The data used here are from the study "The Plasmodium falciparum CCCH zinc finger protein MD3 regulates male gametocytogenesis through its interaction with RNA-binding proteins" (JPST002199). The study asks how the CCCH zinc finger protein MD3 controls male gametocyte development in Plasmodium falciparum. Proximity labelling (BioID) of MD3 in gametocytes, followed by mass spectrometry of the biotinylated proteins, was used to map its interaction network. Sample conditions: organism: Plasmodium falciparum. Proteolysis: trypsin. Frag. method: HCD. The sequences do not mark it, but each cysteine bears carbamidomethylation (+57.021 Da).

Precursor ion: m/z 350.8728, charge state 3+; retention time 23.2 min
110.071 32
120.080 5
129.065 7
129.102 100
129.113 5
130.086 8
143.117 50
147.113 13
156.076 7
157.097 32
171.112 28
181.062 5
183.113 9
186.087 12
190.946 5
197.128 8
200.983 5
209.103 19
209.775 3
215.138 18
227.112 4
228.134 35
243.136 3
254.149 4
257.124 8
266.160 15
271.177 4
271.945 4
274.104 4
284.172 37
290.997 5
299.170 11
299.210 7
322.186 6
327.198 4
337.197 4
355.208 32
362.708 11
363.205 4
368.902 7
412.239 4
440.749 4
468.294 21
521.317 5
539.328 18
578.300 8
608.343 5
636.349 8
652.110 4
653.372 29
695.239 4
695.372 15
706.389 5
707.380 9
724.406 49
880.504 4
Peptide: VAGVANALAHK 99%
Modified residues: none; Molecular formula: C46H79N15O13; Calculated mass: 1049.5982 Da; Explained intensity: 80%; Cleavages seen: 9 of 10; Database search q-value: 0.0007; Measured neutral mass: 1049.597 Da; Order not fixed by the main ion series: V1-A2
Annotated peaks: 110.07 is imm H, 129.07 is AG internal, 129.10 is y1-H2O, 130.09 is y1-NH3, 143.12 is a2, 147.11 is y1, 157.10 is GV internal, 171.11 is b2, 186.09 is AN internal, 209.10 is AH internal, 228.13 is b3, 257.12 is ANA internal, 266.16 is y2-H2O, 284.17 is y2, 299.17 is NAL internal, 299.21 is a4, 322.19 is LAH internal, 327.20 is b4, 337.20 is y3-H2O, 355.21 is y3, 362.71 is y7^2, 412.24 is y8^2, 440.75 is y9^2, 468.29 is y4, 539.33 is y5, 636.35 is y6-NH3, 653.37 is y6, 707.38 is y7-NH3, 724.41 is y7, 880.50 is y9